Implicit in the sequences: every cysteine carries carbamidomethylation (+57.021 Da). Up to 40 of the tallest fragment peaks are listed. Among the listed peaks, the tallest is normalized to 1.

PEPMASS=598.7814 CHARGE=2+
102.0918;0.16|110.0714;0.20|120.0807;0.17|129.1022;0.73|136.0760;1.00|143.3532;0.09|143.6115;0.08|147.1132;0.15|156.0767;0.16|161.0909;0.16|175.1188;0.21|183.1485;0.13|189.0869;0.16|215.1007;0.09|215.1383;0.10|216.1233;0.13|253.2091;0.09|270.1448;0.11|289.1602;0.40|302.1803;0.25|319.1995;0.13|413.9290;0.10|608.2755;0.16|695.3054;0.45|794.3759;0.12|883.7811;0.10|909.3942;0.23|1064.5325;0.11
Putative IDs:
  STVDVSFGDNR - almost certain
Calculated monoisotopic mass: 1195.5469 Da | Error: +1.1 ppm | Explained intensity: 36% | Bonds covered: 7 of 10 | Protein match: CSD domain-containing protein (PHATRDRAFT_47905, B7G5B5) | Organism: Phaeodactylum tricornutum | Order taken from the database: S1-T2, F7-D9
Interpreted peaks: y(1) at 175.1188 | y(2) at 289.1602 | y(5) at 608.2755 | y(6) at 695.3054 | y(7) at 794.3759 | y(8) at 909.3942 | b(2) at 189.0869 | b(3)-H2O at 270.1448 | a(2) at 161.0909 | immonium F at 120.0807

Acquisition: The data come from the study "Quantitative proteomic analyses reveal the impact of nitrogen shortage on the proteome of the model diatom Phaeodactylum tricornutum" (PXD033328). Organism(s): Phaeodactylum tricornutum. Sample details: strain: Pt1 CCMP2561; material: cells; time: 7 days. Digestion: trypsin. Fragmentation: HCD; instrument: Q Exactive HF.